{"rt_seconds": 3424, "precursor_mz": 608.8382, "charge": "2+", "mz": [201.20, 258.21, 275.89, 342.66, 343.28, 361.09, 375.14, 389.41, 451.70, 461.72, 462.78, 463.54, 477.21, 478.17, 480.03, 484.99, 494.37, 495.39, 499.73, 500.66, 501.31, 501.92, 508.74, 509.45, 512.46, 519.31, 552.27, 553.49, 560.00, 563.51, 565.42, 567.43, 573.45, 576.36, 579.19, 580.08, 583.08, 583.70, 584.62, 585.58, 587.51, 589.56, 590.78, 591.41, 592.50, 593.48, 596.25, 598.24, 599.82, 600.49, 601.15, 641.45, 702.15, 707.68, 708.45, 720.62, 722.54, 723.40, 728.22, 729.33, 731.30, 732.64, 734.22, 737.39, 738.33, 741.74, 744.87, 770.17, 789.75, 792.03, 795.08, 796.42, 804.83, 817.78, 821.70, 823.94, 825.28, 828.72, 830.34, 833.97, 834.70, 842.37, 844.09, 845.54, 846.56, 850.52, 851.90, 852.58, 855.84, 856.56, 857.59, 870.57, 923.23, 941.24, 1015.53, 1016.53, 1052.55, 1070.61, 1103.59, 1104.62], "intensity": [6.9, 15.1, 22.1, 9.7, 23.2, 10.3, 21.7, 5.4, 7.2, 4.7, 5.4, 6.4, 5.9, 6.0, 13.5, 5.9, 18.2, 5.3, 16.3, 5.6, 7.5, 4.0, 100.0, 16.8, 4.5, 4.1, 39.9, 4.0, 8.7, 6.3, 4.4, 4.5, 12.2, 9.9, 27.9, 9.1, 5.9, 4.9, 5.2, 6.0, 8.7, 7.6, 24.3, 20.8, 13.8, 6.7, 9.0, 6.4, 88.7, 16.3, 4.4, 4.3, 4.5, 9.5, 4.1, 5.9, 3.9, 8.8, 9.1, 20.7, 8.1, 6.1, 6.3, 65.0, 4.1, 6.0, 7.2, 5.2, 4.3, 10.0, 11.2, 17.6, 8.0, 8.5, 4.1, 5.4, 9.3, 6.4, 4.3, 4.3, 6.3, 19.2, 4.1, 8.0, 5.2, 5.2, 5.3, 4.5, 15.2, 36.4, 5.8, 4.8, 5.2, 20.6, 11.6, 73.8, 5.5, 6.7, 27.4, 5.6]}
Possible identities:
1. TRGASQVAAVEK (0.70)
Labelled peaks:
  275.89 y2
  375.14 y3
  258.21 b2
  601.15 b6
  842.37 b9
  1070.61 b11
  598.24 y6-H2O
  825.28 b9-NH3
  1052.55 b11-H2O
  599.82 prec-H2O 2+

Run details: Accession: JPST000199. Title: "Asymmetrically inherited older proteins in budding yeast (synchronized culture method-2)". Material from Saccharomyces cerevisiae was analysed. Experimental condition: run type: fraction series; material: mother cells; time: one synchronized cell cycle from virgin G1 cells; fraction: 4. Proteolytic enzyme: trypsin. The measurements were made on LTQ Orbitrap. MS2 resolution: low (0.5 m/z tolerance).